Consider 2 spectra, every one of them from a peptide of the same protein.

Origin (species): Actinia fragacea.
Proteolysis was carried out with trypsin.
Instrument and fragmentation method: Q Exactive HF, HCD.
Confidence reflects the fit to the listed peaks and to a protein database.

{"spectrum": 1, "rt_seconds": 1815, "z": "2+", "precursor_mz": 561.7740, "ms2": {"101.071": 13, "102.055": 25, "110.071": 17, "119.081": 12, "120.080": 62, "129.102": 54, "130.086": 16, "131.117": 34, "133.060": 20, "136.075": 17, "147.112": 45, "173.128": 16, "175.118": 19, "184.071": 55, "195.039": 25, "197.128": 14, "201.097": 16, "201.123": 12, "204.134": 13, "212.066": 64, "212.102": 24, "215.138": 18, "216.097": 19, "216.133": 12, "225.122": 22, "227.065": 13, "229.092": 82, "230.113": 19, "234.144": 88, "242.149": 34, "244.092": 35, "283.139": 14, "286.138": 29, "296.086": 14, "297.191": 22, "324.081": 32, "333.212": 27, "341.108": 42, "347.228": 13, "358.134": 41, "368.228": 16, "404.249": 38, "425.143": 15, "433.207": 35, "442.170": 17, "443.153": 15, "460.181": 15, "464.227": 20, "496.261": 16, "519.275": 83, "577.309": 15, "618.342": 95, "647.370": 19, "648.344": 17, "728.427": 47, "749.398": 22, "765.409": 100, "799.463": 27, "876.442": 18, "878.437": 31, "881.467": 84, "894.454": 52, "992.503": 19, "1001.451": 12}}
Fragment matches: 102.055 (immonium E), 120.080 (immonium F), 129.102 (y1-H2O), 130.086 (y1-NH3), 147.112 (y1), 201.097 (a2), 212.066 (b2-NH3), 216.097 (internal NE-CO), 216.133 (y2-H2O), 229.092 (b2), 234.144 (y2), 244.092 (internal NE), 286.138 (internal VDA), 333.212 (y3), 341.108 (b3-NH3), 358.134 (b3), 404.249 (y4), 433.207 (internal FVDA), 519.275 (y5), 618.342 (y6), 765.409 (y7), 876.442 (y8-H2O), 894.454 (y8)
Plausible peptides:
- NNEFVDAVSK - 99%

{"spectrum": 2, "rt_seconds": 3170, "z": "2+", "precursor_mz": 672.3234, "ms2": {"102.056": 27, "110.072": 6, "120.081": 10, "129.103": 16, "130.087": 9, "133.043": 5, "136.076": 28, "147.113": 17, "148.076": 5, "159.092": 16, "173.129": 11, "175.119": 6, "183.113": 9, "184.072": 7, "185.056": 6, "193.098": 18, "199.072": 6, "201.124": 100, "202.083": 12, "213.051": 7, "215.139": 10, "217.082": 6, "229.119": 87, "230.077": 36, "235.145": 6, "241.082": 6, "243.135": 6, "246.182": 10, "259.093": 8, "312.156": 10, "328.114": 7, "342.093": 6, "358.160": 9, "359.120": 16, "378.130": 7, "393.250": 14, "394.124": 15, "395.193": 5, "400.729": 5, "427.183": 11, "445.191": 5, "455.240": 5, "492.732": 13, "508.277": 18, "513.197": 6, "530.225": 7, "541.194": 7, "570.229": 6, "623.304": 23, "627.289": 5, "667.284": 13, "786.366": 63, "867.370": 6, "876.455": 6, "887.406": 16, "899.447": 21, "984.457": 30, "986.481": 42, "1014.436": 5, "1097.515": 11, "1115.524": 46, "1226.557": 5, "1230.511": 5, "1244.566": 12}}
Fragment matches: 102.056 (immonium E), 120.081 (immonium F), 129.103 (y1-H2O), 130.087 (y1-NH3), 136.076 (immonium Y), 147.113 (y1), 199.072 (internal ES-H2O), 201.124 (a2), 217.082 (internal ES), 229.119 (b2), 241.082 (internal EE-H2O), 246.182 (y2), 259.093 (internal EE), 312.156 (y5 2+), 358.160 (b3), 378.130 (internal DDF), 393.250 (y3), 394.124 (internal YDD), 427.183 (b4-H2O), 445.191 (b4), 508.277 (y4), 541.194 (internal YDDF), 623.304 (y5), 786.366 (y6), 899.447 (y7), 986.481 (y8), 1097.515 (y9-H2O), 1115.524 (y9), 1226.557 (y10-H2O), 1244.566 (y10)
Plausible peptides:
- VEESIYDDFVK - 99%

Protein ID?
Retinal dehydrogenase 1-like (LOC116289168, A0A6P8HH62, Actinia tenebrosa).

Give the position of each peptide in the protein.
NNEFVDAVSK (14-23), VEESIYDDFVK (298-308).

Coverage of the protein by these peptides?
Coverage 4% (21/488 residues).